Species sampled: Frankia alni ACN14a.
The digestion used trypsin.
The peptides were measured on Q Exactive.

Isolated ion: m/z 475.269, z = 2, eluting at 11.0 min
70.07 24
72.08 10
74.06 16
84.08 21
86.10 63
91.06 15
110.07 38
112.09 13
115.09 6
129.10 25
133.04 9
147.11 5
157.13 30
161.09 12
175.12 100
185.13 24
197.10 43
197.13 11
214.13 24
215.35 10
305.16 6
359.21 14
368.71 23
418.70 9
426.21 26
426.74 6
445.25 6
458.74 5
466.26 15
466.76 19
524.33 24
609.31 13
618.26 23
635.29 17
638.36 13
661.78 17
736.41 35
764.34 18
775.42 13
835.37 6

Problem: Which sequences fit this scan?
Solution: GRPDLVHR
Assignment confidence: strong, 95%
Other possibilities: none

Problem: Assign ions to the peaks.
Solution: 70.07 -> imm P | 72.08 -> imm V | 86.10 -> imm L/I | 110.07 -> imm H | 112.09 -> imm R-NH3 | 175.12 -> y1 | 197.10 -> b2-NH3 | 214.13 -> b2 | 368.71 -> y6(2+) | 426.21 -> b4 | 466.26 -> prec-H2O(2+) | 466.76 -> prec-NH3(2+) | 524.33 -> y4 | 638.36 -> b6 | 736.41 -> y6 | 775.42 -> b7

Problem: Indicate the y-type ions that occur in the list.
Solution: y1, y4 and y6.

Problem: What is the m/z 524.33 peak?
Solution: At m/z 524.33 the ion is y4, which denotes the last 4 residues (LVHR), charge 1+.